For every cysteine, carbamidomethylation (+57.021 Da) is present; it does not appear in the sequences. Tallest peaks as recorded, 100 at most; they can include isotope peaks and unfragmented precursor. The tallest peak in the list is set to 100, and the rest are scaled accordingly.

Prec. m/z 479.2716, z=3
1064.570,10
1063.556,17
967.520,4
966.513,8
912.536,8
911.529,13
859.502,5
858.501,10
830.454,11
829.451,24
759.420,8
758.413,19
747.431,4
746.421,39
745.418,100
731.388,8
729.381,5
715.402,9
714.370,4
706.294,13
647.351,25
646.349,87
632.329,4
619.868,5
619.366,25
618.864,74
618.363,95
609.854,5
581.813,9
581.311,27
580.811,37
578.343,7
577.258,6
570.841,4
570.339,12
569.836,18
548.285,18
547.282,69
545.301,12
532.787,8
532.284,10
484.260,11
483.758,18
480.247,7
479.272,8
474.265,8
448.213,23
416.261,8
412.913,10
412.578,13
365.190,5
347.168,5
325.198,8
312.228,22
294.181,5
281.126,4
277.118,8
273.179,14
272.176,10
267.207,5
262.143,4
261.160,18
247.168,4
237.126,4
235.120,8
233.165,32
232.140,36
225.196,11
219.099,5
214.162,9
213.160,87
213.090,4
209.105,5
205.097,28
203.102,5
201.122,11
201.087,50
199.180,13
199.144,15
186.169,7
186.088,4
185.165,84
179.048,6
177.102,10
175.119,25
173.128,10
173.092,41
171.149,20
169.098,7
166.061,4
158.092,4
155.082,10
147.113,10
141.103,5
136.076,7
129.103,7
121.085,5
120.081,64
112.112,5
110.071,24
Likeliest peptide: AEPARPVGLEQLR (very high, 99%)
Precursor error: -0.9 ppm; Observed mass: 1434.793 Da
Matched peaks:
m/z 618.363: y11++
m/z 618.864: y11++ isotope
m/z 201.087: b2
m/z 173.092: a2
m/z 175.119: y1
m/z 619.366: y11++ 2nd isotope
m/z 569.836: y10++
m/z 911.529: y8
m/z 412.578: y11+++
m/z 545.301: y4
m/z 570.339: y10++ isotope
m/z 412.913: y11+++ isotope
m/z 715.402: y6
m/z 479.272: p+++
m/z 416.261: y3
m/z 912.536: y8 isotope
m/z 609.854: y11-NH3++
m/z 619.868: y11++ 3rd isotope
m/z 158.092: y1-NH3
m/z 570.841: y10++ 2nd isotope
Probably mixed in: VLVVVTDGR (2+, m/z 479.29): b2 213.160, y2 232.140, b3 312.228, y3 347.168, y4 448.213, y5 547.282, y6 646.349, y7 745.418, y8 858.501

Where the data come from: In terms of species, the sample is from Bos taurus. The sample: strain: Holstein; material: rumen epithelium. Proteolysis: trypsin. Run on Q Exactive HF, fragmented with HCD.